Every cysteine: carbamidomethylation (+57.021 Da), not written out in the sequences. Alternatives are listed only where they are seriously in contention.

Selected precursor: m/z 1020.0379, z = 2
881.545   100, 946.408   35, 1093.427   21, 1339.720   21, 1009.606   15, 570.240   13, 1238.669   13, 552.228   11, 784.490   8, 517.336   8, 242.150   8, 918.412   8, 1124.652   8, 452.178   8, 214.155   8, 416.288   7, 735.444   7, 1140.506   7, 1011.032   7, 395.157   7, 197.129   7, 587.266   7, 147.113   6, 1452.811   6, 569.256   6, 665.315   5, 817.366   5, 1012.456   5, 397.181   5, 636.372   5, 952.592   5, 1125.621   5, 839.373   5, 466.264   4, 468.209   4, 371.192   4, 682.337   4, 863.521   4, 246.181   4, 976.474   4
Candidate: QLEDTLTNDGAPPGLTGLVK
Assignment confidence: high, 99%
Share of listed intensity explained: 66%
Bond coverage: 13 of 19
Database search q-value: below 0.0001
Protein's organism: Ectocarpus siliculosus
Assigned peaks:
m/z 881.545: y9
m/z 1339.720: y14
m/z 1009.606: y11
m/z 570.240: b5-NH3
m/z 1238.669: y13
m/z 784.490: y8
m/z 517.336: y5
m/z 242.150: b2
m/z 214.155: a2
m/z 416.288: y4
m/z 1140.506: b11-H2O
m/z 1011.032: parent-H2O++
m/z 587.266: b5
m/z 147.113: y1
m/z 1452.811: y15
m/z 569.256: b5-H2O
m/z 1012.456: b9-H2O
m/z 952.592: y10
m/z 466.264: internal PPGLT
m/z 468.209: b4-H2O
m/z 371.192: b3
m/z 682.337: b6-H2O
m/z 863.521: y9-H2O
m/z 246.181: y2

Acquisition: The sample was obtained from Ectocarpus siliculosus. Digested with trypsin. Spectra from Q Exactive HF-X, fragmentation method HCD.